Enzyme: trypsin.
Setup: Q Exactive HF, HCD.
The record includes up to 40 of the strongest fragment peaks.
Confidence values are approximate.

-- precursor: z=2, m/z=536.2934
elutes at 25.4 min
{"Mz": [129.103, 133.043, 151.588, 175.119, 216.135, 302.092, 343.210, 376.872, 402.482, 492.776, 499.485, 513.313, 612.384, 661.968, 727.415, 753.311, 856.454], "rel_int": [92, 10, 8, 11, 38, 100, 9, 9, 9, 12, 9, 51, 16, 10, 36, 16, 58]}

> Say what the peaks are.
- y1 +R, 175.119
- y3 +PA, 343.210
- y5 +VA, 513.313
- y6 +V, 612.384
- y7 +D, 727.415
- y8 +E, 856.454
- y9^2 +K, 492.776
- b2 +SK, 216.135

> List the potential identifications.
SKEDVVAPAR
Confidence: almost certain

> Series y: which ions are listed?
y1, y3, y5, y6, y7, y8 and y9.